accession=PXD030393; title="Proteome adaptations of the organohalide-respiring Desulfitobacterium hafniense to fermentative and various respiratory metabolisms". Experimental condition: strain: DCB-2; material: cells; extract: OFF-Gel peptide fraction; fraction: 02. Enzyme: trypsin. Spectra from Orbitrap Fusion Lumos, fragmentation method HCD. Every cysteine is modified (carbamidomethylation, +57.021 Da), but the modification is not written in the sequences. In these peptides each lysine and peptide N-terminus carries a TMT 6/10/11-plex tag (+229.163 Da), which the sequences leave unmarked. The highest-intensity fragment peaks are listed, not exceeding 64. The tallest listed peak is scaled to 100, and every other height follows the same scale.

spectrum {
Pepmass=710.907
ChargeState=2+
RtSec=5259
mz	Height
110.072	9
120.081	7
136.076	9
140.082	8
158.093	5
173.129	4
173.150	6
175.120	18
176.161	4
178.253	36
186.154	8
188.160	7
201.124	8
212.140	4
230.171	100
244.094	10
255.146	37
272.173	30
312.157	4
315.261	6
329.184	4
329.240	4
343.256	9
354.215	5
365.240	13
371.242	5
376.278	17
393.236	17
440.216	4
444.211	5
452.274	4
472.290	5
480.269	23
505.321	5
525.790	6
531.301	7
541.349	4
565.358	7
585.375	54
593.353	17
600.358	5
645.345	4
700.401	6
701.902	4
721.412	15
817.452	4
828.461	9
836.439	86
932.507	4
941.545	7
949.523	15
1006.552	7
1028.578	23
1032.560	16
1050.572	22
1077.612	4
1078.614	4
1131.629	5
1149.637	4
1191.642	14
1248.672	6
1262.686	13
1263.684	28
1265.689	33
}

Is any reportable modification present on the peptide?
No, none.

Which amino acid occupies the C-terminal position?
R (arginine).

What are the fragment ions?
175.120 = y1 +R, 272.173 = y2 +P, 371.242 = y3 +V, 472.290 = y4 +T, 585.375 = y5 +I, 700.401 = y6 +D, 828.461 = y7 +Q, 941.545 = y8 +I, 1028.578 = y9 +S, 393.236 = b1 +Y, 480.269 = b2 +S, 593.353 = b3 +I, 721.412 = b4 +Q, 836.439 = b5 +D, 949.523 = b6 +I, 1050.572 = b7 +T, 1149.637 = b8 +V, 158.093 = y1-NH3, 255.146 = y2-NH3, 354.215 = y3-NH3, 1032.560 = b7-H2O, 1131.629 = b8-H2O, 365.240 = a1, 452.274 = a2, 565.358 = a3, 701.902 = precursor-H2O(2+), 173.129 = int SI-CO, 201.124 = int SI, 244.094 = int QD, 329.184 = int SIQ, 444.211 = int SIQD, 136.076 = Imm-Y, 230.171 = whole tag

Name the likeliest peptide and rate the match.
YSIQDITVPR
Assignment confidence: confident, 99%

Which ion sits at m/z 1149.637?
m/z 1149.637 is assigned as b8, that is, the first 8 residues (YSIQDITV), charge 1+.

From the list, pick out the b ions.
b1, b2, b3, b4, b5, b6, b7 and b8.